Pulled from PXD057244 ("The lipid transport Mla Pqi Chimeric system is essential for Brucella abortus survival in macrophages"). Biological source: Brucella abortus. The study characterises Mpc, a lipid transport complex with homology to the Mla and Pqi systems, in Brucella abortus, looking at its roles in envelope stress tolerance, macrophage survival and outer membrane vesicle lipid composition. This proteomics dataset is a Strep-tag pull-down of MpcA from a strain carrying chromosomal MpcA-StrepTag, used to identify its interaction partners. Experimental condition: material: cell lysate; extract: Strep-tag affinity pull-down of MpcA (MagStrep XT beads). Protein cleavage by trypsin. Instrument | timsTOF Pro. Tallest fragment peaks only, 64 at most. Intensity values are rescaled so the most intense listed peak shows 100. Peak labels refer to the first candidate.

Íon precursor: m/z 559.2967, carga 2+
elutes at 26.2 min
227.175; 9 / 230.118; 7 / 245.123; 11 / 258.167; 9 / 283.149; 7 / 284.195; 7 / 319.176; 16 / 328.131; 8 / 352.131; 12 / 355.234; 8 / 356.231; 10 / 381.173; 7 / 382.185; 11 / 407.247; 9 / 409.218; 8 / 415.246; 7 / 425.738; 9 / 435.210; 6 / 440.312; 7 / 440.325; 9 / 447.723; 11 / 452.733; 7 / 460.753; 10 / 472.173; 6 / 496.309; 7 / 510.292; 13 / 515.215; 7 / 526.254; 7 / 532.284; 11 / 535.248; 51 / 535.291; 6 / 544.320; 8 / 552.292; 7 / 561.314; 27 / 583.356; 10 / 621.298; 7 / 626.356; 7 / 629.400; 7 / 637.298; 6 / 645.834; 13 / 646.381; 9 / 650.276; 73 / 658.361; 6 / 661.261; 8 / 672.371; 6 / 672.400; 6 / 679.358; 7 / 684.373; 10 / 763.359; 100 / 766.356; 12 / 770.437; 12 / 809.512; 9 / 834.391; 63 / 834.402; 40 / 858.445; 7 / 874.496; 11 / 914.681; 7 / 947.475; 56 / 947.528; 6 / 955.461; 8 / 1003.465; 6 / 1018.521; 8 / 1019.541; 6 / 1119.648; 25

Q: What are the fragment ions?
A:
319.176 y_3 +GSR
535.248 y_5 +TN[Deamidated]
650.276 y_6 +D
763.359 y_7 +L
382.185 y_7 2+
834.391 y_8 +A
947.475 y_9 +L
1018.521 y_10 +A
284.195 b_3 +VAL
355.234 b_4 +A
583.356 b_6 +LD
245.123 y_2-NH3

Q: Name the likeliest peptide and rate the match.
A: VALALDTN[Deamidated]GSR
Confidence: 98%
Other possibilities: n/a